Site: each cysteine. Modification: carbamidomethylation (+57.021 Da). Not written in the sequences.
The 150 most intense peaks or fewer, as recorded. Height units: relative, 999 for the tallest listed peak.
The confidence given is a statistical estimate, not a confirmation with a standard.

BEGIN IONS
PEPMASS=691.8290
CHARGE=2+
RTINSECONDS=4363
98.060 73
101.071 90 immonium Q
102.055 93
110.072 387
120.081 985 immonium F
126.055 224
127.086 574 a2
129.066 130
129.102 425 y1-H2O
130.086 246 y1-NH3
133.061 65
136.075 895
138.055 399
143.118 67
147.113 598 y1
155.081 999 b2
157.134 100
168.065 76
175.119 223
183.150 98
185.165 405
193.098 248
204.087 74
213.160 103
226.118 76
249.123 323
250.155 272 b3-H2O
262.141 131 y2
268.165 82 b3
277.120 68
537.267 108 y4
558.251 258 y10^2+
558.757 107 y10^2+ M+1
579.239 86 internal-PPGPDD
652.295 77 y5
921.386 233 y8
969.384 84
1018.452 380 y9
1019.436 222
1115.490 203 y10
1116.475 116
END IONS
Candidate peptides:
#1 GPLPPGPDDQFDK [90%]
Precursor mass error: -5.7 ppm
Share of listed intensity explained: 56%
Bond coverage: 8 of 12
Observed mass: 1381.643 Da
Residues whose order the peaks leave open: G1-P2, G6-D8, Q10-F11

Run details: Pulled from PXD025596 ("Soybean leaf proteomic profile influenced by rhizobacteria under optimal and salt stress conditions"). The biological material was derived from Glycine max. enzyme=trypsin. Data were collected on Q Exactive HF.